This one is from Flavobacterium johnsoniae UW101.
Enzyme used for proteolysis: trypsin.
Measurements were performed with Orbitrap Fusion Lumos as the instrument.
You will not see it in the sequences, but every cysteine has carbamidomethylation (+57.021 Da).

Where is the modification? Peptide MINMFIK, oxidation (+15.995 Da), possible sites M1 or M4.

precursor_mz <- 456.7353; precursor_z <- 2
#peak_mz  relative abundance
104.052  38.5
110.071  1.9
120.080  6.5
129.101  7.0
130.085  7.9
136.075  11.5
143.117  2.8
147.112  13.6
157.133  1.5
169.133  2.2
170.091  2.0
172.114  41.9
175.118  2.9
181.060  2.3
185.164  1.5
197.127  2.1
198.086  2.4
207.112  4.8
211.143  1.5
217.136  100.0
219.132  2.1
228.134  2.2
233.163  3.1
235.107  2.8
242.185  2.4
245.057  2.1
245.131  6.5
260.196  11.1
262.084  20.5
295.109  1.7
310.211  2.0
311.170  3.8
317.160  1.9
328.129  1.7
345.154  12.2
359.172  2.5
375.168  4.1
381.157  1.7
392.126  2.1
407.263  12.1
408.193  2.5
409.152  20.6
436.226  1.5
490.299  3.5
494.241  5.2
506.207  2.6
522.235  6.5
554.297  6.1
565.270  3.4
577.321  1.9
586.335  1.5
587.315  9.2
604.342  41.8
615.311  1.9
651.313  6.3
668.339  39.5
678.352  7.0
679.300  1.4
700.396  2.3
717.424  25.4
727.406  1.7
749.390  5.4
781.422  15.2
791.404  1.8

b2 at 245.131, y5 at 668.339 and y6 at 781.422 can be matched with the modification on M4, but not with it on M1. M4 bears the modification, and the peptide is MINM(+15.99)FIK.

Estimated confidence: 0.99
Fragment assignments: {"a2": 217.136, "y5-CH4SO": 604.342, "y5": 668.339, "imm M": 104.052, "y6-CH4SO": 717.424, "NM(+15.99)F internal": 409.152, "NM(+15.99) internal": 262.084, "y6": 781.422, "y1": 147.112, "y3": 407.263, "y2": 260.196, "y1-NH3": 130.085, "y1-H2O": 129.101, "INM(+15.99)F internal": 522.235, "imm F": 120.080, "b2": 245.131, "y5-NH3": 651.313, "y4": 554.297, "INM(+15.99) internal": 375.168, "y4-CH4SO": 490.299, "b4": 506.207, "M(+15.99)FI internal": 408.193, "b3": 359.172, "y2-H2O": 242.185, "IN internal": 228.134, "M(+15.99)F internal": 295.109}